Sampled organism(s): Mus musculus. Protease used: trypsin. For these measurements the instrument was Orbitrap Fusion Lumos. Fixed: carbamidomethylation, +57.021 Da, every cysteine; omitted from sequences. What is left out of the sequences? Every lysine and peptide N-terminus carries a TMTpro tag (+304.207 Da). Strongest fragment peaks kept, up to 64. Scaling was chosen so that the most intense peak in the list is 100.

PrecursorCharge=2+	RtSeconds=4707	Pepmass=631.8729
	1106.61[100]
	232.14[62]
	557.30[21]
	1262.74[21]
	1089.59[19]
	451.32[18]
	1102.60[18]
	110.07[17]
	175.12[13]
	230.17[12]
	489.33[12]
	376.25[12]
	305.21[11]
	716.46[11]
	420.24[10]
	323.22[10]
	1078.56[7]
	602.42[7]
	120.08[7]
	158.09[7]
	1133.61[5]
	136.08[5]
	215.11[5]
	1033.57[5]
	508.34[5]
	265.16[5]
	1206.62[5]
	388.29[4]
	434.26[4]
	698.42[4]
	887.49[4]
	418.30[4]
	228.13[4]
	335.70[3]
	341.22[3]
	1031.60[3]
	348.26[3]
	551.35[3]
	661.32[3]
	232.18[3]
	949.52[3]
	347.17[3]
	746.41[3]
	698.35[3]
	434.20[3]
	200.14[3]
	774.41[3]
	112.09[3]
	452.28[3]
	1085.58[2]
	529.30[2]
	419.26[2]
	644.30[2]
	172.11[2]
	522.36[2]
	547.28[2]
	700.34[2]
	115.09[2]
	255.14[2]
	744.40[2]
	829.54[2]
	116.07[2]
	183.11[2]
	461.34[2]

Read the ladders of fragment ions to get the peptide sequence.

The precursor, m/z 631.8729 with charge state 2+, has neutral mass 1261.731 Da.

y series | from C-terminus | start H2O + H+ (19.018):
y1 175.12: +156.10 = R
y2 232.14: +57.02 = G
y3 347.17: +115.03 = perhaps D
y4 434.20: +87.03 = S
y5 547.28: +113.08 = L/I
y6 661.32: +114.04 = N
y7 774.41: +113.09 = L/I
y8 887.49: +113.08 = L/I
Step from the last y ion to MH+: 375.25 = A with the terminal +304.21

We read the b series from the N-terminus, starting from a proton (1.007):
b1 376.25: +375.24 = A with the terminal +304.21
b2 489.33: +113.08 = L/I
b3 602.42: +113.09 = L/I
b4 716.46: +114.04 = N
b5 829.54: +113.08 = L/I
b7 1031.60: +202.06 = perhaps A + M, or D + S (order unknown)
Step from the last b ion to MH+ less water: 213.13 = perhaps G + R, or N + V (order unknown)

Sequence with mass gaps: ALLNLS<115.03>GR. Mass does not tell L from I, so L stands for either.

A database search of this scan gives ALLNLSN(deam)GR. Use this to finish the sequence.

115.03 Da is N(deam), whose residues add up to 115.027.
Peptide mass: 1261.731 Da (calculated).

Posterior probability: 99%
Peak labels: 112.09: immonium R-NH3, 158.09: y1-NH3, 175.12: y1, 215.11: y2-NH3, 232.14: y2, 305.21: intact tag, 341.22: LLN internal, 347.17: y3, 348.26: a1, 376.25: b1, 434.20: y4, 461.34: a2, 489.33: b2, 547.28: y5, 602.42: b3, 644.30: y6-NH3, 661.32: y6, 716.46: b4, 774.41: y7, 829.54: b5, 887.49: y8, 1031.60: b7, 1262.74: parent